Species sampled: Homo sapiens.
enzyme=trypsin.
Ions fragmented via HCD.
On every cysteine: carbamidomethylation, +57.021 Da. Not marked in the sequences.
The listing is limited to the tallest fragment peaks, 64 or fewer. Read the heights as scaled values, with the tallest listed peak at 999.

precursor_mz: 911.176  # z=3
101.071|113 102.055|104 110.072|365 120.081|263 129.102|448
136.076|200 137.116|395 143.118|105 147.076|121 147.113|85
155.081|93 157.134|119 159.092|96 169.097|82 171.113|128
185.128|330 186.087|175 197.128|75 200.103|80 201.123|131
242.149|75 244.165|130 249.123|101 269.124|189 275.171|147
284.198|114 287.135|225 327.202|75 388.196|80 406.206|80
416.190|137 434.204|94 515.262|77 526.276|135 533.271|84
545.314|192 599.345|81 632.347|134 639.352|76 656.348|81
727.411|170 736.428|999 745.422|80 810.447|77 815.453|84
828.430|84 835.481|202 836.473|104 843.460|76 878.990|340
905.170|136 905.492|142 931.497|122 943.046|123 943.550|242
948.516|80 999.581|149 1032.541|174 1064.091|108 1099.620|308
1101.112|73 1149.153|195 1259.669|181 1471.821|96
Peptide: ANTFVAELKGLDPARVNVPVIGGHAGK as its M+1 isotope, fairly confident
Modifications: none
Molecular formula: C122H200N36O35
Calculated monoisotopic mass: 2729.4977 Da
Backbone bonds with an ion: 14 of 26
Measured neutral mass: 2730.506 Da (M+1 peak)
Order not shown by the fragments: A1-N2, G10-D12, P13-V18, P19-V20, G22-H24, A25-G26
What each peak is:
- immonium E, 102.055
- immonium H, 110.072
- immonium F, 120.081
- y1-H2O, 129.102
- internal VA-CO, 143.118
- y1, 147.113
- internal PA, 169.097
- internal VA, 171.113
- b2, 186.087
- internal VP, 197.128
- internal TF, 249.123
- b3-H2O, 269.124
- y3, 275.171
- b3, 287.135
- internal VIGG, 327.202
- a4, 406.206
- b4-H2O, 416.190
- b4, 434.204
- b5-H2O, 515.262
- y6, 526.276
- b5, 533.271
- y7, 639.352
- y15++, 736.428
- b8-H2O, 828.430
- y9, 835.481
- y18++, 878.990
- precursor-NH3+++, 905.170
- y19++, 943.046
- y19++ isotope, 943.550
- b18++, 948.516
- y20++, 999.581
- y21++, 1064.091
- y22++, 1099.620
- y23++, 1149.153
- b12, 1259.669
- y15, 1471.821